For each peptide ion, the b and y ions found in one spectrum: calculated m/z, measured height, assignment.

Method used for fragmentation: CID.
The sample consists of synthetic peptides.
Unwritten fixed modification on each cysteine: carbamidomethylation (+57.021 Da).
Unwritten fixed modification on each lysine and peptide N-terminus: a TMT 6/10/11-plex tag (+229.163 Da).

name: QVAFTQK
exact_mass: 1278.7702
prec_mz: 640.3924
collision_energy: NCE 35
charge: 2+
mz: [358.229, 376.276, 412.247, 457.297, 461.782, 504.334, 528.334, 605.382, 675.403, 752.450, 776.450, 823.488, 904.509, 922.556]
h: [899, 569, 10, 589, 10, 270, 539, 519, 360, 609, 200, 999, 230, 899]
ann: ["b1+", "y1+", "y5++", "b2+", "y6++", "y2+", "b3+", "y3+", "b4+", "y4+", "b5+", "y5+", "b6+", "y6+"]

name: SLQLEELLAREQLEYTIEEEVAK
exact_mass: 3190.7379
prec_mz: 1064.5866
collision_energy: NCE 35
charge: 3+
mz: [317.202, 376.276, 402.737, 430.286, 447.313, 467.258, 523.800, 546.381, 558.345, 574.324, 671.429, 675.424, 691.914, 720.377, 756.435, 776.919, 800.472, 804.466, 820.464, 840.948, 877.006, 905.470, 929.514, 933.509, 941.528, 983.520, 1019.039, 1023.059, 1042.598, 1046.593, 1073.583, 1075.581, 1130.125, 1132.123, 1147.641, 1155.682, 1194.647, 1196.644, 1226.719, 1259.168, 1310.704, 1317.707, 1323.689, 1373.223, 1381.737, 1382.820, 1408.742, 1438.279, 1439.747, 1511.863, 1552.831, 1639.922, 1680.889, 1753.006, 1809.932, 1882.048]
h: [20, 190, 30, 50, 180, 30, 10, 190, 130, 10, 80, 220, 90, 10, 50, 40, 140, 250, 170, 60, 220, 30, 250, 400, 669, 150, 230, 420, 999, 380, 210, 70, 220, 60, 190, 140, 390, 220, 70, 400, 220, 160, 719, 490, 190, 70, 320, 50, 130, 70, 60, 80, 30, 80, 30, 60]
ann: ["b1+", "y1+", "y5++", "b2+", "y2+", "y6++", "y7++", "y3+", "b3+", "y8++", "b4+", "y4+", "b10++", "y10++", "b11++", "y11++", "b5+", "y5+", "b12++", "y12++", "b13++", "y13++", "b6+", "y6+", "b14++", "y14++", "y15++", "b15++", "b7+", "y7+", "b16++", "y16++", "b17++", "y17++", "y8+", "b8+", "b18++", "y18++", "b9+", "b19++", "y9+", "y20++", "b20++", "b21++", "y21++", "b10+", "b22++", "y22++", "y10+", "b11+", "y11+", "b12+", "y12+", "b13+", "y13+", "b14+"]

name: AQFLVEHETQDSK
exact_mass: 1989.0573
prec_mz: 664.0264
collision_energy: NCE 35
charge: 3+
mz: [301.207, 376.276, 404.224, 429.266, 463.308, 527.798, 537.275, 576.334, 578.335, 592.319, 601.796, 642.843, 651.330, 689.418, 706.393, 707.872, 764.386, 781.407, 788.487, 807.441, 917.529, 936.484, 1054.588, 1073.542, 1183.631, 1202.585]
h: [10, 110, 10, 30, 480, 779, 260, 140, 549, 999, 60, 519, 30, 240, 420, 270, 500, 20, 300, 739, 769, 230, 70, 30, 10, 20]
ann: ["b1+", "y1+", "y5++", "b2+", "y2+", "b7++", "y7++", "b3+", "y3+", "b8++", "y8++", "b9++", "y9++", "b4+", "y4+", "y10++", "b11++", "y11++", "b5+", "y5+", "b6+", "y6+", "b7+", "y7+", "b8+", "y8+"]

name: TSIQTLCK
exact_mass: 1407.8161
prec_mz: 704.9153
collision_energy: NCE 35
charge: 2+
mz: [331.218, 375.723, 376.276, 418.250, 496.294, 531.334, 536.306, 649.390, 659.393, 750.438, 760.440, 873.524, 878.497, 991.581, 1033.555, 1078.613]
h: [310, 30, 460, 460, 20, 500, 929, 490, 999, 799, 400, 470, 869, 400, 280, 729]
ann: ["b1+", "y4++", "y1+", "b2+", "y6++", "b3+", "y2+", "y3+", "b4+", "y4+", "b5+", "b6+", "y5+", "y6+", "b7+", "y7+"]

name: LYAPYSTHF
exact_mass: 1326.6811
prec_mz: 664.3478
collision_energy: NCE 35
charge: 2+
mz: [303.145, 343.254, 376.174, 491.225, 506.318, 577.355, 581.808, 751.341, 837.471, 924.503, 1025.551]
h: [200, 200, 999, 133, 466, 333, 666, 67, 266, 200, 666]
ann: ["y2+", "b1+", "y6++", "y4+", "b2+", "b3+", "b8++", "y6+", "b5+", "b6+", "b7+"]